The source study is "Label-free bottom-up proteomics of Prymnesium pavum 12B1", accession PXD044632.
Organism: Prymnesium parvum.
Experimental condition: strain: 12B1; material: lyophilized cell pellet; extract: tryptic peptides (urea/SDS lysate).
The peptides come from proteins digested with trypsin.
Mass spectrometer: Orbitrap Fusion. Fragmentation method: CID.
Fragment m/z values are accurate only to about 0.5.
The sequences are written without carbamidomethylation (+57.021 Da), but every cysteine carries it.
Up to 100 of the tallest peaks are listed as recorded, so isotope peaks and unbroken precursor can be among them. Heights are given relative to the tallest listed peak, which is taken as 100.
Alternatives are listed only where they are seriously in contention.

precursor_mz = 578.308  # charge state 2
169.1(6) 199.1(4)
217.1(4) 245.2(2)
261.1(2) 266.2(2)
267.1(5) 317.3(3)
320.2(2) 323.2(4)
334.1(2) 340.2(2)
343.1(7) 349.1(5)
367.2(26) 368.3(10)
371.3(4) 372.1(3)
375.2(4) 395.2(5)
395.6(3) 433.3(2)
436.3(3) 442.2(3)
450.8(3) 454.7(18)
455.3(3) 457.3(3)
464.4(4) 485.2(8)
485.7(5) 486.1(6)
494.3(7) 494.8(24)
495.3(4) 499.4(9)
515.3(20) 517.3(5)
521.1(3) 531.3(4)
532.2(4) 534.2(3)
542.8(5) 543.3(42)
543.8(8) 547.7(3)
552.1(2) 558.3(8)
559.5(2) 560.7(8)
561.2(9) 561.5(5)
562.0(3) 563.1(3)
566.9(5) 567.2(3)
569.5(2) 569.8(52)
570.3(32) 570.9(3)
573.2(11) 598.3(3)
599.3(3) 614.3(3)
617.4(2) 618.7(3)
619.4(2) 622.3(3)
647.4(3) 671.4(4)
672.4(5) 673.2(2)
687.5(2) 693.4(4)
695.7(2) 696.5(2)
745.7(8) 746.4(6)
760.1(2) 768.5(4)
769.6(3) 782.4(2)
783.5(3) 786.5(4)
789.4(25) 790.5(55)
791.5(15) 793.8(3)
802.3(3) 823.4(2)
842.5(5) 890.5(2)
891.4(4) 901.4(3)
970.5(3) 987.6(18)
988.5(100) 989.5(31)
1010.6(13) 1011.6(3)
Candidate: APPTPGTYPVR
ID confidence: 99%
Other candidates: -
Chemical formula: C53H82N14O15
Monoisotopic mass: 1154.6084 Da
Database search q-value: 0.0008
Protein match: SEC63 domain-containing protein (AB1Y20_009660, A0AB34K2R6)
Position in protein: 318-328
Neutral mass: 1154.601 Da
Order not fixed by the main ion series: A1-P2, G6-T7, P9-R11
Ion assignments: b2 = 169.1 | b3 = 266.2 | b4-H2O = 349.1 | b4 = 367.2 | y3 = 371.3 | b5 = 464.4 | y5-H2O = 617.4 | b7 = 622.3 | y7 = 789.4 | y8 = 890.5 | y9 = 987.6